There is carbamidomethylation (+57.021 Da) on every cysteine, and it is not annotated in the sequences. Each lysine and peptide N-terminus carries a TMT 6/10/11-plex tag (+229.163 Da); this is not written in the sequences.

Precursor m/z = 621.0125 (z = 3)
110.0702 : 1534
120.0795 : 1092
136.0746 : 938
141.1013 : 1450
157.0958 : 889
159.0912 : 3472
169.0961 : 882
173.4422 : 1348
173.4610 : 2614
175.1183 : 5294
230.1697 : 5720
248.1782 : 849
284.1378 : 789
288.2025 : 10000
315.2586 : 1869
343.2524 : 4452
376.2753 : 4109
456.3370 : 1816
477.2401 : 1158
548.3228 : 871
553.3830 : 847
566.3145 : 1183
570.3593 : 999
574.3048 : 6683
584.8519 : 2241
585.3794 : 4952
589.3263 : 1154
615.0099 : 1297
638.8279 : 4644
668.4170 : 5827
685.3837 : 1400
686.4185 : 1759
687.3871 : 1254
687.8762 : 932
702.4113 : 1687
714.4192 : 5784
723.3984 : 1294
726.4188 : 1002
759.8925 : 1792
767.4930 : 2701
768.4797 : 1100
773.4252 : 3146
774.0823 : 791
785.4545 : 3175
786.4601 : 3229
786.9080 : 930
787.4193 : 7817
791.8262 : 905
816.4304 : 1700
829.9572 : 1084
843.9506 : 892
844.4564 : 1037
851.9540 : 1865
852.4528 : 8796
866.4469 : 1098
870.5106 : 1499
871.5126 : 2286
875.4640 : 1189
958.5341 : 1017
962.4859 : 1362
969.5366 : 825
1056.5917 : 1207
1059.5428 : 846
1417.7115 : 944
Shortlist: unidentified
Neutral mass: 1860.016 Da

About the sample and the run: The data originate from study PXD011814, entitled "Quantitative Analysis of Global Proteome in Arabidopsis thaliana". Material from Arabidopsis thaliana was analysed. Sample conditions: material: seedling. The proteins had been digested by trypsin. Note that the data were acquired on Q Exactive with HCD fragmentation.